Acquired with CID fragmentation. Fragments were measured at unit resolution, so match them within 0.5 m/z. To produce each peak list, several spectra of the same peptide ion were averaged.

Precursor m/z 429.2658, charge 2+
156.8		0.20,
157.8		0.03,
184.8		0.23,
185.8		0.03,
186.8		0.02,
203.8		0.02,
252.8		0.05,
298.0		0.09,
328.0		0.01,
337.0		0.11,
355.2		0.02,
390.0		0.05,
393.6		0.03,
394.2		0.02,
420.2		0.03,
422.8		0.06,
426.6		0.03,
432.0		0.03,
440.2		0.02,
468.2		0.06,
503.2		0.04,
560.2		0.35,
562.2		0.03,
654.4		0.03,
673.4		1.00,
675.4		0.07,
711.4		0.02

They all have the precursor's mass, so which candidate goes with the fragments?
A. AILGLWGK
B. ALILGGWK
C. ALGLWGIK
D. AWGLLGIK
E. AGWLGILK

A

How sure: 99%
Peak assignments: 390.0 y3 | 503.2 y4 | 560.2 y5 | 673.4 y6 | 393.6 y7^2 | 184.8 b2 | 298.0 b3 | 355.2 b4 | 468.2 b5 | 654.4 b6 | 711.4 b7 | 156.8 a2 | 440.2 a5 | 337.0 b4-H2O or y6^2 | 420.2 prec-H2O^2